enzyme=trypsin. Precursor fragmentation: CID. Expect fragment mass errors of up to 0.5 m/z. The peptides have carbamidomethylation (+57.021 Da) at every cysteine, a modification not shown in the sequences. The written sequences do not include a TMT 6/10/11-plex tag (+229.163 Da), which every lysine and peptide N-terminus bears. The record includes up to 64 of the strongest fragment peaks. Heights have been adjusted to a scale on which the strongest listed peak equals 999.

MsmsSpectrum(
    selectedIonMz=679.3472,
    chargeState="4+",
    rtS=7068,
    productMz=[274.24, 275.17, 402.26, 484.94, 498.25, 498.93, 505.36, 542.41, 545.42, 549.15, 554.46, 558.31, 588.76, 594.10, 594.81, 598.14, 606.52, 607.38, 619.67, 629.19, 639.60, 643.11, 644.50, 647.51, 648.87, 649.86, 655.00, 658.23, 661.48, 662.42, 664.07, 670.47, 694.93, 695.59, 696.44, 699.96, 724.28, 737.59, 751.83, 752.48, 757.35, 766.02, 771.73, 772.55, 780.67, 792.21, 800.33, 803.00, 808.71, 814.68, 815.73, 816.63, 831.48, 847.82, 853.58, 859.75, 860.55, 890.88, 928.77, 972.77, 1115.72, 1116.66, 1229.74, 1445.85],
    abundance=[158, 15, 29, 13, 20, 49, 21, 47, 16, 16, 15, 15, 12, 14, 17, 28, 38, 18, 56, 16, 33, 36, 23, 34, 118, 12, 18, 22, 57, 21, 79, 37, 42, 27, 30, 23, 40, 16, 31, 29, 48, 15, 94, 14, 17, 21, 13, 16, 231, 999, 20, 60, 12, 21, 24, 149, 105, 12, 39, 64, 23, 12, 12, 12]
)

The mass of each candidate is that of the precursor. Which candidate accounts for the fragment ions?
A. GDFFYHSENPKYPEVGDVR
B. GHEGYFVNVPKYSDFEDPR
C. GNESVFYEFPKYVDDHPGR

Best fit: A
b and y ions that find a matching peak: 24 for A, 3 for B and 6 for C.

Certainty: 99%
Ions assigned:
ion	m/z
y2	274.24
b2	402.26
b6(2+)	498.93
b7(2+)	542.41
y14(3+)	619.67
b12(3+)	648.87
b9(2+)	664.07
y10(2+)	694.93
b4	696.44
y7	771.73
y7 iso1	772.55
b17(3+)	814.68
y12(2+)	816.63
b5	859.75
y14(2+)	928.77
b12(2+)	972.77